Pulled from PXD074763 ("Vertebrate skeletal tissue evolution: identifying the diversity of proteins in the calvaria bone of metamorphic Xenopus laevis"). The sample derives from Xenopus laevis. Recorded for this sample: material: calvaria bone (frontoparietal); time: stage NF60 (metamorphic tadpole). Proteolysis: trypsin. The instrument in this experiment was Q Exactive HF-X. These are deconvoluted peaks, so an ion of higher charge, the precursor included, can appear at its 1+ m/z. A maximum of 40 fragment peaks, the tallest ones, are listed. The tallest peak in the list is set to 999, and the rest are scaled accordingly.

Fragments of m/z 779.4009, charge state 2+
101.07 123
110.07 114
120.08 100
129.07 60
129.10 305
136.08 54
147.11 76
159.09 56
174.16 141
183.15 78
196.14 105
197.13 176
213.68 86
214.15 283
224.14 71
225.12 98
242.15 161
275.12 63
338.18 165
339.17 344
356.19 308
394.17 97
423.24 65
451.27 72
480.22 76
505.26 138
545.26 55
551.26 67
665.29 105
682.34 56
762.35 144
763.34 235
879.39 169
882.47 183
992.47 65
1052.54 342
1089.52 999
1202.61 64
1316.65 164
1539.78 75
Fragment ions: y1 +K (147.11), y5 (665.29), y7 +VD (879.39), y8 +I (992.47), y9 +P (1089.52), y9(2+) (545.26), y10 +L (1202.61), y11 +N (1316.65), b2 +QI (242.15), b3 +N (356.19), y1-18 (129.10), b2-18 (224.14), b2-17 (225.12), b3-18 (338.18), b3-17 (339.17), b4-18 (451.27), a1 (101.07), a2 (214.15), int PIVDQE (682.34)
Top candidate: QINLPIVDQETC[Carbamidomethyl]K (99%)
Monoisotopic mass: 1556.7868 Da
Intensity explained: 60%
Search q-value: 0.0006
Order taken from the database: Q1-I2, V7-D8, Q9-C12